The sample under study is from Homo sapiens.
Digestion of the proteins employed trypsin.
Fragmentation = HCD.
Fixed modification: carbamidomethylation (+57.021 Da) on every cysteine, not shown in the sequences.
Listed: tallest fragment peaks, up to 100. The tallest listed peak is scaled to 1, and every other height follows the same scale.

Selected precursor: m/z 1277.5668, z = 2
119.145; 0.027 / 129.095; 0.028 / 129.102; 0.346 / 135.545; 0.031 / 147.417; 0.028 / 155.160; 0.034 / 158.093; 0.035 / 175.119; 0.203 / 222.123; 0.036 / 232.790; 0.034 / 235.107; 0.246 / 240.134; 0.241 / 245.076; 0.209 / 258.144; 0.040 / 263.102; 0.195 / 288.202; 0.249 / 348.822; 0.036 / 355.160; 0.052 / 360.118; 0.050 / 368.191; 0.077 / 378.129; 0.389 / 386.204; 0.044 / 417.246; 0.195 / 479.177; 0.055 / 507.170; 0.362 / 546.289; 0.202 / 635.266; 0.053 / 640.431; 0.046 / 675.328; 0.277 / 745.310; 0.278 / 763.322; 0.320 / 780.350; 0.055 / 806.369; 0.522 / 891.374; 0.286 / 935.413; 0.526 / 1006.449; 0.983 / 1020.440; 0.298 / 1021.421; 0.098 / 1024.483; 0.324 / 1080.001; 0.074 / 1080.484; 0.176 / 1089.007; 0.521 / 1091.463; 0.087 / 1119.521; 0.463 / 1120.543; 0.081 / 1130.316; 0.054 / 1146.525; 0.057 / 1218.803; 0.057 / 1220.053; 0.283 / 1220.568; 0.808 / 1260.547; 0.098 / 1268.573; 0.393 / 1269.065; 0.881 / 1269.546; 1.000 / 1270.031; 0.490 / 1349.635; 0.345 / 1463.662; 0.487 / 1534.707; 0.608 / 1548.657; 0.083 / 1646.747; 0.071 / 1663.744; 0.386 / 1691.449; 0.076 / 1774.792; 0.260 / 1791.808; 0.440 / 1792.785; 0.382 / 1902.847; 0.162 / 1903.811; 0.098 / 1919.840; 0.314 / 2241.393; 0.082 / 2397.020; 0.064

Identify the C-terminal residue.
R, that is, arginine.

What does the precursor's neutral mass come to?
Using (m/z − 1.00728) × 2, the mass is 2553.119 Da.

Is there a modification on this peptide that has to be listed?
No, none to report.

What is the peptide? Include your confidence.
DFDEKQQEANETLAEMEEELR (99%)

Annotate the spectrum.
158.093 → y1-NH3
175.119 → y1
235.107 → a2
240.134 → int(EK-H2O)
245.076 → int(DE)
258.144 → int(EK)
263.102 → b2
288.202 → y2
360.118 → b3-H2O
368.191 → int(EKQ-H2O)
378.129 → b3
386.204 → int(EKQ)
417.246 → y3
479.177 → a4
507.170 → b4
546.289 → y4
635.266 → b5
675.328 → y5
745.310 → b6-H2O
763.322 → b6
806.369 → y6
891.374 → b7
935.413 → y7
1006.449 → y8
1020.440 → b8
1024.483 → y17^2
1080.001 → y18-H2O^2
1080.484 → y18-NH3^2
1089.007 → y18^2
1091.463 → b9
1119.521 → y9
1146.525 → y19^2
1220.053 → y20^2
1220.568 → y10
1268.573 → p-H2O^2
1269.065 → p-NH3^2
1349.635 → y11
1463.662 → y12
1534.707 → y13
1548.657 → b13
1663.744 → y14
1774.792 → y15-NH3
1791.808 → y15
1902.847 → y16-NH3
1919.840 → y16

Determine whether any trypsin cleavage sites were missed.
Yes; the enzyme missed 1, after K5.